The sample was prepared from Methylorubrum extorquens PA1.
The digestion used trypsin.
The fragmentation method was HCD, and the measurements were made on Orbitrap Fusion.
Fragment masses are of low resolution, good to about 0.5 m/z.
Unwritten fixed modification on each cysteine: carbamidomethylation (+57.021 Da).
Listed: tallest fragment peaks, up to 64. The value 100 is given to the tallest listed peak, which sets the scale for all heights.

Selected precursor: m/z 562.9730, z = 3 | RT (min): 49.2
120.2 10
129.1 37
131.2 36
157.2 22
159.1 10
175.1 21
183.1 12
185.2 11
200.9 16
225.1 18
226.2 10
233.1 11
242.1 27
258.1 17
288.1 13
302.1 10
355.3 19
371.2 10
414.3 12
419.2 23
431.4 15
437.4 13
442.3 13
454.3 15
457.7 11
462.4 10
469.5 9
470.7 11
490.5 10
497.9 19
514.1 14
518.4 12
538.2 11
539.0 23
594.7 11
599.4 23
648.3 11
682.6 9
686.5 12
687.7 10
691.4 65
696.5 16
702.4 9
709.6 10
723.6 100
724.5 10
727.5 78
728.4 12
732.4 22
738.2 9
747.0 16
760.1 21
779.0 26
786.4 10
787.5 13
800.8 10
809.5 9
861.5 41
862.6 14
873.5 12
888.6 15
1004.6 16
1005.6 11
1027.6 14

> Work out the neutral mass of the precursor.
1685.897 Da, the result of (m/z minus 1.00728) times 3.

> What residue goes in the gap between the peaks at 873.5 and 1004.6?
The two peaks differ by 131.1; this matches methionine (M), residue mass 131.0.

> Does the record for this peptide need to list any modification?
Yes, it is modified: oxidation on M14.

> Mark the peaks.
175.1: y1, 225.1: b2-NH3, 242.1: b2, 419.2: y3, 437.4: y7^2, 518.4: y4, 723.6: y13^2, 787.5: y14^2, 873.5: y7, 1004.6: y8, 1005.6: y8 13C

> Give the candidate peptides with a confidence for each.
LQGAEIAMINKVPM[+15.9949]R (confidence 99%)

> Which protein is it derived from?
D-2-hydroxyacid dehydrogenase (KEC54_10190, A0AAX3WJW5), residues 42 to 56 (shared; other genes: 1).

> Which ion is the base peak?
Identity of m/z 723.6: y13^2 - the last 13 residues (GAEIAMINKVPMR), charge 2+.